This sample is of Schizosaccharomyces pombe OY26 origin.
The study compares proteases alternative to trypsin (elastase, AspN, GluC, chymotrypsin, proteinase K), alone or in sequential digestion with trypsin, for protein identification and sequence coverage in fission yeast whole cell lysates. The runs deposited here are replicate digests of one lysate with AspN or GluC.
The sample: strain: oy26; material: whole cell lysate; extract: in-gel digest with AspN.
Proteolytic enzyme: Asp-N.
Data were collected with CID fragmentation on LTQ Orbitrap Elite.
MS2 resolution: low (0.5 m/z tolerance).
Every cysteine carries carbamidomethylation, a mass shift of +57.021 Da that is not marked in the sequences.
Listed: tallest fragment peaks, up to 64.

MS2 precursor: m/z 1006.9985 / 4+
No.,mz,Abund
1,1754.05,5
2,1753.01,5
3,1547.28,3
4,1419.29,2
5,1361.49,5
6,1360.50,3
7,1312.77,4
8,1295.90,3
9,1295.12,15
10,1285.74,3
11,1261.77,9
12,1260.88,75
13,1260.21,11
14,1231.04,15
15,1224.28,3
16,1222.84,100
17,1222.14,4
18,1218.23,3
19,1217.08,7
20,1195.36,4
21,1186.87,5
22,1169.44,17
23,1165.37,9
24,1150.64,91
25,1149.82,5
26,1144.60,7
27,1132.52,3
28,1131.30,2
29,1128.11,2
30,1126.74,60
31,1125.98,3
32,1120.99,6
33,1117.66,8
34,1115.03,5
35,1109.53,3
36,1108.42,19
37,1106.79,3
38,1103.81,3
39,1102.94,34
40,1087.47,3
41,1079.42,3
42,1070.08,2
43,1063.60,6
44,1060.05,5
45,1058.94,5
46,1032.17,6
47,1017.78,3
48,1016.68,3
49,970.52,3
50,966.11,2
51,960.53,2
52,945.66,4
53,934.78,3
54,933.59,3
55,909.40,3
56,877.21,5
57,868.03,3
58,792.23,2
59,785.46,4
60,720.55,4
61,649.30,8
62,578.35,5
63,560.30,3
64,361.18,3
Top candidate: DVASKTNEVAGDGTTTATVLTRAIFSETVRNVAAGCNPM
Reliability: 0.90
PTMs: only the fixed ones
Formula: C167H278N50O61S2
Calculated monoisotopic mass: 4023.9630 Da
Mass error: +0.5 ppm
Backbone bonds with an ion: 7 of 38
Source protein: Heat shock protein 60, mitochondrial (hsp60, Q09864)
Protein's organism: Schizosaccharomyces pombe
Neutral mass: 4023.965 Da
Order not shown by the fragments: D1-F25, S26-T28, V29-V32, N37-M39
Annotated peaks:
ion	m/z
b_25(2+)	1260.88
b_33(3+)	1126.74
b_32(3+)	1102.94
y_23-H2O(2+) or y_23-NH3(2+)	1231.04
b_26-H2O(2+)	1295.12
y_6	649.30
b_35(2+)	1753.01
y_5	578.35
y_3	361.18
b_28(2+)	1419.29